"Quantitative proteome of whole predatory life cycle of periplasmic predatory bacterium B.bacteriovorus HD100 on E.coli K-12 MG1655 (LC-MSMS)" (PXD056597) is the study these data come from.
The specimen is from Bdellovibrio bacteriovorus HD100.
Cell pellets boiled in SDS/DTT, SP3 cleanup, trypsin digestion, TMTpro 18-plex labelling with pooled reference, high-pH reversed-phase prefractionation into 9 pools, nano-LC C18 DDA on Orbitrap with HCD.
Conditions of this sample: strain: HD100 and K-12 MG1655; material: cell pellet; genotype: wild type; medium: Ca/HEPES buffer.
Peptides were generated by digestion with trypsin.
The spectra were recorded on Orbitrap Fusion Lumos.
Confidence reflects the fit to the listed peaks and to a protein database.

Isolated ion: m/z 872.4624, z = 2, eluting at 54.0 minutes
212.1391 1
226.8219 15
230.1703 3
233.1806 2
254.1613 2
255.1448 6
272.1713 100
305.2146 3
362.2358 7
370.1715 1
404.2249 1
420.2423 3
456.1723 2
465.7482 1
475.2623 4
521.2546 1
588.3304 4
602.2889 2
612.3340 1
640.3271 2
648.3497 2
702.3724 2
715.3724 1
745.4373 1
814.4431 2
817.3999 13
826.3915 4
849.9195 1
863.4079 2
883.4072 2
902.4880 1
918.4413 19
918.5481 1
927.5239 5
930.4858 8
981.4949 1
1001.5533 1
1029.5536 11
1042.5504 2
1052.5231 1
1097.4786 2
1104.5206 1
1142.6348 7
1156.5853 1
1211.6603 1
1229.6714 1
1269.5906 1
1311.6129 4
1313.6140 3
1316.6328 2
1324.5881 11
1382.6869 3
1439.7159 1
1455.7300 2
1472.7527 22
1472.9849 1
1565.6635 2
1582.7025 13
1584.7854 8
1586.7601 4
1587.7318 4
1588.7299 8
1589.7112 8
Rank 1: (+304.21)-GPENDIVLSQDPR
Confidence: 0.99
Error: -1.2 ppm
Intensity explained: 59%
Backbone bonds with an ion: 9 of 12
Precursor neutral mass: 1742.910 Da
What each peak is:
  272.1713 y2+
  602.2889 y5+
  715.3724 y6+
  814.4431 y7+
  927.5239 y8+
  1042.5504 y9+
  1156.5853 y10+
  1382.6869 y12+
  362.2358 b1+
  588.3304 b3+
  702.3724 b4+
  817.3999 b5+
  930.4858 b6+
  1029.5536 b7+
  1142.6348 b8+
  1229.6714 b9+
  1472.7527 b11+
  254.1613 y2-H2O+
  255.1448 y2-NH3+
  370.1715 y3-NH3+
  1211.6603 b9-H2O+
  1455.7300 b11-NH3+
  902.4880 a6+
  1001.5533 a7+
  456.1723 internal-PEND
  305.2146 tag ion